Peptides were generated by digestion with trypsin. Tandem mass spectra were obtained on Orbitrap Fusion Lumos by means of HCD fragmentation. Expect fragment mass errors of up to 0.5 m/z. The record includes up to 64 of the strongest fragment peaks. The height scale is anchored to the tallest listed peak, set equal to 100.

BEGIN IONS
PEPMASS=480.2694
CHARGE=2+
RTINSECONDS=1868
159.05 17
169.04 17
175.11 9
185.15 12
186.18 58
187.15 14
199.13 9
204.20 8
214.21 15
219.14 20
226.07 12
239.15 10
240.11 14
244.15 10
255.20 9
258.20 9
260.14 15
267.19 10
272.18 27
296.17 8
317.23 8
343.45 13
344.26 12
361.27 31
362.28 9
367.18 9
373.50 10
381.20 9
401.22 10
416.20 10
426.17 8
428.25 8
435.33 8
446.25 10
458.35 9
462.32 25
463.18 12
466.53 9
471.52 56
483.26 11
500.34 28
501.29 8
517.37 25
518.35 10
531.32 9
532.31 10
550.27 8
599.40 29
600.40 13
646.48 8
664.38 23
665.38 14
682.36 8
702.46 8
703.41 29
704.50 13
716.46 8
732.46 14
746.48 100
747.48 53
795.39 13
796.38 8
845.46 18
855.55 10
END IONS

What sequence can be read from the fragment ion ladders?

A precursor at m/z 480.2694 with charge 2+ means a neutral mass of 958.524 Da.

The y series is read from the C-terminus and starts from water plus a proton (19.018):
y1 175.11: +156.09 = R
y2 272.18: +97.07 = P
y3 401.22: +129.04 = E
y4 500.34: +99.12 = V
y5 599.40: +99.06 = V
y6 746.48: +147.08 = F
y7 845.46: +98.98 = V
What is left from the last y ion to MH+: 114.07 = N

Start at 1.007 (a proton) and follow the b series from the N-terminus:
b2 214.21: +213.20 = a gap that could be G + R, or N + V
b3 361.27: +147.06 = F

For the matched peptide, NVFVVEPR, the calculated mass is 958.524 Da.

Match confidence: 99%
Annotated peaks: 746.48 is y6, 186.18 is a2, 471.52 is precursor-H2O²⁺, 747.48 is y6 isotope, 361.27 is b3, 599.40 is y5, 500.34 is y4, 272.18 is y2, 845.46 is y7, 214.21 is b2, 600.40 is y5 isotope, 483.26 is y4-NH3, 401.22 is y3, 175.11 is y1, 362.28 is b3 isotope, 255.20 is y2-NH3, 501.29 is y4 isotope